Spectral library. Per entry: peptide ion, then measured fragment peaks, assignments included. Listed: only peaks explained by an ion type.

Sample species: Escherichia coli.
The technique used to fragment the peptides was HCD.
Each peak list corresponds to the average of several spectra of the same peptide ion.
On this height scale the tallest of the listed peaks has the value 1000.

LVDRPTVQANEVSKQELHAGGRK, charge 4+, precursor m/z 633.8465
185.166:793 "a2"
213.161:283 "b2"
313.183:315 "y6²⁺"
369.724:251 "y7²⁺"
417.260:379 "y4"
455.264:447 "b8²⁺"
488.298:675 "y5"
490.783:280 "b9²⁺"
562.325:241 "y10²⁺"
605.841:1000 "y11²⁺"
625.354:488 "y6"
629.594:362 "precursor-NH3⁴⁺"
629.846:418 "precursor-NH3⁴⁺ isotope"
630.097:362 "precursor-NH3⁴⁺ 2nd isotope"
655.375:847 "y12²⁺"
682.389:395 "b6"
710.890:253 "y13-H2O²⁺"
719.896:441 "y13²⁺"
768.406:588 "y14-NH3²⁺"
774.081:574 "y21³⁺"
776.918:720 "y14²⁺"
781.461:864 "b7"
803.924:298 "y15-NH3²⁺"
807.103:335 "y22³⁺"
812.437:684 "y15²⁺"
897.976:245 "b16²⁺"
909.515:549 "b8"
980.560:364 "b9"
995.546:268 "y9"
How sure: 0.99

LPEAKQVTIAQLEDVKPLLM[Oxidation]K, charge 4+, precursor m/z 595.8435
129.102:1000 "y1-H2O"
147.113:167 "y1"
183.149:258 "a2"
187.144:194 "int TI-CO"
200.102:237 "int AQ"
211.145:230 "b2"
215.139:179 "int TI"
227.104:228 "int PE"
373.236:135 "y6²⁺"
422.771:197 "y7²⁺"
434.254:138 "b8²⁺"
480.281:136 "y8²⁺"
553.371:169 "y5-CH4SO"
567.572:368 "y20⁴⁺"
567.824:757 "y20⁴⁺ isotope"
601.347:266 "y10²⁺"
617.370:792 "y5"
656.368:166 "y11-H2O²⁺"
656.864:248 "y11-NH3²⁺"
665.371:180 "y11²⁺"
668.892:220 "y12-CH4SO²⁺"
700.898:483 "y12²⁺"
745.455:134 "y6"
756.427:346 "y20³⁺"
867.490:254 "b8"
922.020:180 "b17-H2O²⁺"
959.556:292 "y8"
1088.597:207 "y9"
How sure: 0.99